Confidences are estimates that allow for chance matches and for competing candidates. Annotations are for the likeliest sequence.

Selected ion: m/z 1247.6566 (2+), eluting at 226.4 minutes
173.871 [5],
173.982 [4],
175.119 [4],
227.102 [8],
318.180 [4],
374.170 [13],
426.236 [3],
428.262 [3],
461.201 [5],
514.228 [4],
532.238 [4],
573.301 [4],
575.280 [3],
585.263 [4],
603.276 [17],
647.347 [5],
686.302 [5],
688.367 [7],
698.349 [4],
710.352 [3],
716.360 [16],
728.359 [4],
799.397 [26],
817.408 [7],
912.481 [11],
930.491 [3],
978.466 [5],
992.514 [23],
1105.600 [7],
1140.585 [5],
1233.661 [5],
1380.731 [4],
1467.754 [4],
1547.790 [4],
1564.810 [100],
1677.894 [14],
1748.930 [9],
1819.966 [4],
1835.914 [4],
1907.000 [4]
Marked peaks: y1 +R = 175.119; y6 = 647.347; y9 +PTF = 992.514; y10 +L = 1105.600; y11 +Q = 1233.661; y12 +F = 1380.731; y13 +S = 1467.754; y14 +P = 1564.810; y15 +L = 1677.894; y16 +A = 1748.930; y17 +A = 1819.966; y18 +S = 1907.000; y21^2+ +PEF = 1140.585; b8 = 817.408; b9 +L = 930.491; y14-NH3 = 1547.790; b7-H2O = 728.359; b8-H2O = 799.397; b9-H2O = 912.481; PE internal = 227.102; PEF internal = 374.170; PEFS internal = 461.201; PEFSA internal = 532.238; PSFQL internal = 573.301; PEFSAA internal = 603.276
Peptide: TIPEFSAALPSFQLPTFSSGQLR, 99%
Chemical formula: C115H176N28O34; Precursor mass error: +3.3 ppm; Bond coverage: 13 of 22; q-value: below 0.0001; Precursor neutral mass: 2493.299 Da; Order not shown by the fragments: T1-I2, P3-F5, P15-F17, S18-L22

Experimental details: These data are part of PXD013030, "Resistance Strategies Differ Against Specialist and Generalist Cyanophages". Sample details: organism: Synechococcus; treatment: cyanophage infection. Proteins were cut into peptides with trypsin. MS/MS on Q Exactive, fragmentation by HCD.